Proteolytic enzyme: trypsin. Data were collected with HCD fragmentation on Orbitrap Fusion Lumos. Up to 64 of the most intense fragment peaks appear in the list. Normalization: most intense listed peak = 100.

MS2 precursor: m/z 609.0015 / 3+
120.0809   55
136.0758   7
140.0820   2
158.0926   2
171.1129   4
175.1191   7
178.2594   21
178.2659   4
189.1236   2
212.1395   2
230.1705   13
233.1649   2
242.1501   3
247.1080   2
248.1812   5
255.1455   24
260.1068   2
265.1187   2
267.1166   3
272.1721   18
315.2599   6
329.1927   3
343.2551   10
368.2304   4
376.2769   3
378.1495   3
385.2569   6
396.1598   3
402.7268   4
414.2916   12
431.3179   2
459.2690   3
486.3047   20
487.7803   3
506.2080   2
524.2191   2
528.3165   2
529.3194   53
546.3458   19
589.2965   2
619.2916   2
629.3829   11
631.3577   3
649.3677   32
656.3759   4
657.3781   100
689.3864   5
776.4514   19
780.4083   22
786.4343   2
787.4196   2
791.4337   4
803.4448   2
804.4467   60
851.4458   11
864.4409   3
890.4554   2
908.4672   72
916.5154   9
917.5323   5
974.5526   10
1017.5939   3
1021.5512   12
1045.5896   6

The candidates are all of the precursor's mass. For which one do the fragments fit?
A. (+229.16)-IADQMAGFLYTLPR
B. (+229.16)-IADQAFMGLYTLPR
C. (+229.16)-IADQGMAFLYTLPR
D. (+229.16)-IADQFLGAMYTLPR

(D)

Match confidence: high, 99%
Ion assignments: y1+ 175.1191, y2+ 272.1721, y3+ 385.2569, y4+ 486.3047, y5+ 649.3677, y6+ 780.4083, y7+ 851.4458, y8+ 908.4672, y9+ 1021.5512, b1+ 343.2551, b2+ 414.2916, b3+ 529.3194, b4+ 657.3781, b5+ 804.4467, b6+ 917.5323, b7+ 974.5526, b8+ 1045.5896, y1-NH3+ 158.0926, y2-NH3+ 255.1455, y3-NH3+ 368.2304, y5-H2O+ 631.3577, y8-H2O+ 890.4554, b5-H2O+ 786.4343, b5-NH3+ 787.4196, a1+ 315.2599, a4+ 629.3829, a5+ 776.4514, a8+ 1017.5939, int(LG) 171.1129, int(LGA) 242.1501, int(YT-H2O) 247.1080, int(GAM) 260.1068, int(YT) 265.1187, int(MYT-H2O) 378.1495, int(MYT) 396.1598, Imm-F 120.0809, Imm-Y 136.0758, intact tag 230.1705